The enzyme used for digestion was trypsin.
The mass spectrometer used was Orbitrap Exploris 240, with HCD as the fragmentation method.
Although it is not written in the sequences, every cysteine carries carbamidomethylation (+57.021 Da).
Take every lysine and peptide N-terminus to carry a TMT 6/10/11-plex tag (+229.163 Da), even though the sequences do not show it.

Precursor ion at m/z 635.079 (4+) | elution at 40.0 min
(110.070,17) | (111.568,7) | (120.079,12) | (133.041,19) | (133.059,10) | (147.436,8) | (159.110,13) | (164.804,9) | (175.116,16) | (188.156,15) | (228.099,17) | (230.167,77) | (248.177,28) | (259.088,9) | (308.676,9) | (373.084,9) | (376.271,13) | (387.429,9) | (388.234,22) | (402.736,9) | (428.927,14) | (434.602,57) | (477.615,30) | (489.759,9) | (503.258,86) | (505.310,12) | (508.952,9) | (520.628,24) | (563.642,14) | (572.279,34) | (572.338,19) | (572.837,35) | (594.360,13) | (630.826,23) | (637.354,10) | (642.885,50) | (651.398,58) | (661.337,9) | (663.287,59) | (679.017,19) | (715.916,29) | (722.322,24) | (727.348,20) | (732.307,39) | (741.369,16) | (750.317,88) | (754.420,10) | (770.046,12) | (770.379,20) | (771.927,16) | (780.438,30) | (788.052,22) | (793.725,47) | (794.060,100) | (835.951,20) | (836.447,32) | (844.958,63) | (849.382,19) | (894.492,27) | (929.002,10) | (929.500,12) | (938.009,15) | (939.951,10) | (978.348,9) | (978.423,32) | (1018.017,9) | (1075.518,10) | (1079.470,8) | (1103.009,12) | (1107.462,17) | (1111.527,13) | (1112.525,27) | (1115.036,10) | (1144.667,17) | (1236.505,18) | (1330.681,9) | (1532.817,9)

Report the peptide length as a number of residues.
Peptide length = 15 residues.

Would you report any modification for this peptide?
Modifications to report: none.

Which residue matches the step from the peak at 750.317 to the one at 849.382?
Difference 99.065, in line with valine (V) (residue mass 99.068).

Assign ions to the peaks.
y1+ = 376.271, y2+ = 505.310, y6++ = 651.398, y6+++ = 434.602, y7++ = 715.916, y7+++ = 477.615, y8++ = 780.438, y8+++ = 520.628, y9++ = 844.958, y9+++ = 563.642, y10++ = 894.492, y11++ = 938.009, y12++ = 1018.017, y12+++ = 679.017, b2+ = 388.234, b3+ = 503.258, b4+ = 663.287, b5+ = 750.317, b6+ = 849.382, b7+ = 978.423, b8+ = 1107.462, b9+ = 1236.505, y5-NH3++ = 594.360, y6-NH3++ = 642.885, y8-NH3++ = 771.927, y9-H2O++ = 835.951, y9-NH3++ = 836.447, y11-H2O++ = 929.002, y11-NH3++ = 929.500, b5-H2O+ = 732.307, a5+ = 722.322, a8+ = 1079.470, precursor-NH3++++ = 630.826, EE internal = 259.088, imm(C(cam)) = 133.041, tag ion = 230.167

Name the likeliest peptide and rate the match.
SADCSVEEEPWKREK
Probability: 99%

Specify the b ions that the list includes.
b2, b3, b4, b5, b6, b7, b8 and b9.